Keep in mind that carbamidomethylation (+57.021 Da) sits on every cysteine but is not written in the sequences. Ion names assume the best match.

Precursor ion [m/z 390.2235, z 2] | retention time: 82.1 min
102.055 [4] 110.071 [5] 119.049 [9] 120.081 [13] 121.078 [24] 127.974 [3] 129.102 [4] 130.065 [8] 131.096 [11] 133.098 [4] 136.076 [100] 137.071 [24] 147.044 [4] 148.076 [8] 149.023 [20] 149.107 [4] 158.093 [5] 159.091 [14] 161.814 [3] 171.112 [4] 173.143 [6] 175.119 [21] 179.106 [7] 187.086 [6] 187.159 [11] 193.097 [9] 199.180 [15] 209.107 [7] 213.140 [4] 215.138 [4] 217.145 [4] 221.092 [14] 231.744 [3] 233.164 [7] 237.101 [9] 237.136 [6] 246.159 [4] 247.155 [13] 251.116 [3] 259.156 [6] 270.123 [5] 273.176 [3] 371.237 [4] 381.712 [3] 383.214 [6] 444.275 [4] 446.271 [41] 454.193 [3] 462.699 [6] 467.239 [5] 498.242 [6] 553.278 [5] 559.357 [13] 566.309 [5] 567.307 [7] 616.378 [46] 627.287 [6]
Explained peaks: y1 +R = 175.12 | y4 +GTL = 446.27 | y5 +I = 559.36 | y6 +G = 616.38 | b2 +YG = 221.09 | y1-NH3 = 158.09 | y3-H2O = 371.24 | a2 = 193.10 | prec-NH3²⁺ = 381.71 | int. GI = 171.11 | int. TL = 215.14 | imm Y = 136.08
Peptide matches:
1. YGIGTLR	0.95
Mods: none
Chemical formula: C35H58N10O10
Theoretical neutral mass: 778.4337 Da
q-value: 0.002
Order not fixed by the main ion series: G4-L6

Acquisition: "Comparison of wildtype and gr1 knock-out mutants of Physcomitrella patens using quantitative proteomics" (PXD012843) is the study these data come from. The sample is from Physcomitrium patens. Sample details: material: protonema; treatment: low light; mixed genotypes: wild type background (plastid roGFP2 sensor line) and gr1 knockout. Proteolysis: trypsin. Fragmentation: HCD; instrument: Q Exactive.